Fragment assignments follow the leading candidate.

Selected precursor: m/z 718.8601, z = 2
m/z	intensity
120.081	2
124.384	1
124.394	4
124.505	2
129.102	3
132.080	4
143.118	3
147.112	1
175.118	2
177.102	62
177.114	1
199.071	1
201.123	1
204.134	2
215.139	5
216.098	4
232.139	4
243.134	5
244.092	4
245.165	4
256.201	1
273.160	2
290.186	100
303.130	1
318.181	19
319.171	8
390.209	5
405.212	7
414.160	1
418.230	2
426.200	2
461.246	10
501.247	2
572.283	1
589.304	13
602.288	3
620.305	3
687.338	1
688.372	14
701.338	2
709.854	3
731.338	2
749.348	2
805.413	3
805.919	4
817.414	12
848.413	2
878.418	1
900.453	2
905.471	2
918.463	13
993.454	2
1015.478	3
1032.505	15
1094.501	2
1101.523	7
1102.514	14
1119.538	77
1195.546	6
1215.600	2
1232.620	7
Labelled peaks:
- imm. F, 120.08
- y1, 175.12
- a1, 177.10
- LS internal, 201.12
- NT internal, 216.10
- y2, 232.14
- a2, 290.19
- SNT internal, 303.13
- b2, 318.18
- y3, 319.17
- y4, 390.21
- b3, 405.21
- y5, 461.25
- b4-H2O, 501.25
- y6-NH3, 572.28
- y6, 589.30
- b5-H2O, 602.29
- b5, 620.31
- y7, 688.37
- p-H2O 2+, 709.85
- b6-H2O, 731.34
- b6, 749.35
- y8, 817.41
- b7, 848.41
- y9-H2O, 900.45
- y9, 918.46
- y10-NH3, 1015.48
- y10, 1032.51
- b10-NH3, 1101.52
- y11-NH3, 1102.51
- y11, 1119.54
- y12-NH3, 1215.60
- y12, 1232.62
Assignment: (cam)-FLSNTEVQAASGR - 85%
Mods: carbamidomethylation on the N-terminus | Mass error: +0.1 ppm | Share of listed intensity explained: 85% | Neutral mass: 1435.706 Da

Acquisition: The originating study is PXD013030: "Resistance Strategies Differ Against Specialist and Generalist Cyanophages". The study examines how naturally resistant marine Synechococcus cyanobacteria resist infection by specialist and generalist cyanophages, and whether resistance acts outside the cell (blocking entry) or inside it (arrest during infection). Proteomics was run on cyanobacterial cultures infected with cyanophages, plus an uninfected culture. Enzymatic digestion was performed using trypsin. Instrument: Q Exactive, HCD.